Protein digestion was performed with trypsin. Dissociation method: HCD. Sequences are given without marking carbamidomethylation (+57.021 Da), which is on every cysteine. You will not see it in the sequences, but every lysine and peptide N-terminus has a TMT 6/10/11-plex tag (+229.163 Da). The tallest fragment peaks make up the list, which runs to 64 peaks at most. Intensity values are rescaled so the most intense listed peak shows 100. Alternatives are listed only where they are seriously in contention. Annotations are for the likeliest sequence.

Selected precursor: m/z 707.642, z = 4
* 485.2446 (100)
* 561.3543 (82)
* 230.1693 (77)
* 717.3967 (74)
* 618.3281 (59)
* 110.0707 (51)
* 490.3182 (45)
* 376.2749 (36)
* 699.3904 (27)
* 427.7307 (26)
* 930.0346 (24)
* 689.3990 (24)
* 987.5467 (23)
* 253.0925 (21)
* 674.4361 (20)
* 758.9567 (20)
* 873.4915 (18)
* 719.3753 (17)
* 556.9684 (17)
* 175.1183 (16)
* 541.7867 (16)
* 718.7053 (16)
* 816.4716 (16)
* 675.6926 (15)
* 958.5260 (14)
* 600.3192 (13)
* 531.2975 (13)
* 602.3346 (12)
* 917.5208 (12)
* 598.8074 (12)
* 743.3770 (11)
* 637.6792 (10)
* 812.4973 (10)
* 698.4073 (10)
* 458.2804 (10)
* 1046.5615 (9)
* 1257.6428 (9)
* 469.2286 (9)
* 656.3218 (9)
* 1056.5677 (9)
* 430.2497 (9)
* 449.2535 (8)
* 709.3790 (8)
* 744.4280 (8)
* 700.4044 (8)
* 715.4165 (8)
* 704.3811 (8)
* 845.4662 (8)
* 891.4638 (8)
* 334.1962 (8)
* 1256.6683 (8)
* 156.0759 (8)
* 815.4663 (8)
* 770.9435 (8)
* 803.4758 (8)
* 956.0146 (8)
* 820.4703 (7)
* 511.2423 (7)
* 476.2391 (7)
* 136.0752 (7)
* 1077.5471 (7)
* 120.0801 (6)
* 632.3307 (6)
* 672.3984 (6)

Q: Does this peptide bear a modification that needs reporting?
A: No modification to report.

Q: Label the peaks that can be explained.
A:
y1 +K 376.2749
y2 +N 490.3182
y3 +A 561.3543
y4 +I 674.4361
y5 +E 803.4758
y6 +N 917.5208
y7 +E 1046.5615
y9^2+ +KL 758.9567
y10^2+ +D 816.4716
y11^2+ +N 873.4915
y12^2+ +L 930.0346
y13^2+ +D 987.5467
y14^3+ +H 704.3811
b2 +EA 430.2497
b3 +T 531.2975
b4 +S 618.3281
b5 +V 717.3967
b6^2+ +H 427.7307
b7^2+ +D 485.2446
b8^2+ +L 541.7867
b9^2+ +N 598.8074
b10^2+ +D 656.3218
b11^3+ +K 556.9684
b13^2+ +LE 956.0146
b13^3+ 637.6792
b14^3+ +N 675.6926
b15^2+ +E 1077.5471
b15^3+ 718.7053
b4-18 600.3192
b5-18 699.3904
b7-18^2+ 476.2391
a5 689.3990
HD internal 253.0925
DKLE internal 715.4165
imm. H 110.0707
intact tag 230.1693

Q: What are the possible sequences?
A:
- EATSVHDLNDKLENEIANK - 99%

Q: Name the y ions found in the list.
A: y1, y2, y3, y4, y5, y6, y7, y9, y10, y11, y12, y13 and y14.